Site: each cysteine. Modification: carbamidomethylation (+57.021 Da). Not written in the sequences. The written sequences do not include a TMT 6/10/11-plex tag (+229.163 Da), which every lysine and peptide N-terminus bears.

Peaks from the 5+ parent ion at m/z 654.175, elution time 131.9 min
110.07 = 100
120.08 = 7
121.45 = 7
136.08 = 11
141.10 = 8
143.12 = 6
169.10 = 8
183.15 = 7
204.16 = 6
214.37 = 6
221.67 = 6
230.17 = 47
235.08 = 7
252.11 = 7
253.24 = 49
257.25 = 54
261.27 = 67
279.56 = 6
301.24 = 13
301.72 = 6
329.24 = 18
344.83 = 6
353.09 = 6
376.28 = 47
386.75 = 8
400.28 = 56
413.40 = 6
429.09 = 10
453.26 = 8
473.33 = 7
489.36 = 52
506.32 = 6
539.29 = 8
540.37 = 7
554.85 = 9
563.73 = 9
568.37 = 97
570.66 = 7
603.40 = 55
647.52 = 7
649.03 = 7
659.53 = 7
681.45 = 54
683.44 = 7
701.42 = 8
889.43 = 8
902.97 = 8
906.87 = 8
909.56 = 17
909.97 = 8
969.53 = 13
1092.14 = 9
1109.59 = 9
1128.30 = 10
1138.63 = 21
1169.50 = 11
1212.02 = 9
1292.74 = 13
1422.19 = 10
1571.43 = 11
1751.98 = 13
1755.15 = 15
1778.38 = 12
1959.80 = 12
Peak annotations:
- 376.28: y1 +K
- 489.36: y2 +L
- 603.40: y3 +N
- 969.53: y6 +DNH
- 329.24: b1 +V
- 400.28: b2 +A
- 568.37: b4 +PA
- 681.45: b5 +L
- 909.56: b7 +LD
- 1138.63: b9 +DN
- 301.24: a1
- 540.37: a4
- 141.10: int AP-CO
- 169.10: int AP
- 252.11: int NH
- 110.07: H immonium
- 230.17: intact tag
Proposed sequence: VAPALLDDNHEVKNPLLDNHNLK, high
Elemental formula: C137[13C]12H243N36[15N]3O42; Calculated monoisotopic mass: 3265.8391 Da; Intensity explained: 53%; Source protein: Ribosomal protein S6 kinase (MGAL_10B027742, A0A8B6C8G8); Species: Mytilus galloprovincialis; Neutral mass: 3265.839 Da

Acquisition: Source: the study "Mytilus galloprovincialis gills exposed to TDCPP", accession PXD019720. Taxonomy: Mytilus galloprovincialis. Recorded for this sample: run type: fraction series; material: gills; mixed conditions: control, solvent control (acetone) and TDCPP 10 µg/L at 7 and 28 days; extract: high pH reversed-phase peptide fraction; fraction: fraction 5. The protease used was trypsin. The spectra were recorded on LTQ Orbitrap Elite.